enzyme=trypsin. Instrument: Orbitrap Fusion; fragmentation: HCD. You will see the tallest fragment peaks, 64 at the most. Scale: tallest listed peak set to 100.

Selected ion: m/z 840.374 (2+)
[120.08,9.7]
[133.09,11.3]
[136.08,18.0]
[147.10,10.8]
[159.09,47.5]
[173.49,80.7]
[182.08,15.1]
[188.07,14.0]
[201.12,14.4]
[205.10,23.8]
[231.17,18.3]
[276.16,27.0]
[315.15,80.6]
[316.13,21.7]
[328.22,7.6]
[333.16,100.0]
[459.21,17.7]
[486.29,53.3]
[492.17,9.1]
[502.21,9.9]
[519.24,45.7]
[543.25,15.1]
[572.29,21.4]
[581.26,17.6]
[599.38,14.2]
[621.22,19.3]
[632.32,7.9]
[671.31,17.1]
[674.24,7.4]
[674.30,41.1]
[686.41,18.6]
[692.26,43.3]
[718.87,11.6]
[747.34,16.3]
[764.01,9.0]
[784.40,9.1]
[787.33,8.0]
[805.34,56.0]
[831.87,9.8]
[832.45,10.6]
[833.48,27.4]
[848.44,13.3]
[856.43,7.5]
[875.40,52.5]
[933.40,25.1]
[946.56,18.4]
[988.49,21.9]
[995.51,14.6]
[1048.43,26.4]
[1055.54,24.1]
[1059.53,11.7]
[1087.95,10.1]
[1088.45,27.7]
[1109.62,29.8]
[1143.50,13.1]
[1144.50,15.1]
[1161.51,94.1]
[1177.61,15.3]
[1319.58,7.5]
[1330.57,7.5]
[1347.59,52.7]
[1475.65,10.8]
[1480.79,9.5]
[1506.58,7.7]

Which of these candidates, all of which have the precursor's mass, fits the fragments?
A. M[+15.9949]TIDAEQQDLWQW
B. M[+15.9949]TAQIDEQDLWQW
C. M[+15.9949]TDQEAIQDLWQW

Answer: C

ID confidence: 99%
Identified fragments:
* 333.16 = y2
* 1161.51 = b10
* 315.15 = y2-H2O
* 805.34 = b7
* 1347.59 = b11
* 875.40 = y6
* 159.09 = Imm-W
* 519.24 = y3
* 692.26 = b6
* 1048.43 = b9
* 933.40 = b8
* 205.10 = y1
* 988.49 = y7
* 316.13 = y2-NH3
* 621.22 = b5
* 747.34 = y5
* 543.25 = int(QDLW)
* 1144.50 = b10-H2O isotope
* 1143.50 = b10-H2O
* 1059.53 = y8
* 1475.65 = b12
* 502.21 = y3-NH3
* 831.87 = prec-NH3++
* 492.17 = b4
* 787.33 = b7-H2O
* 632.32 = y4
* 1330.57 = b11-NH3
* 674.24 = b6-H2O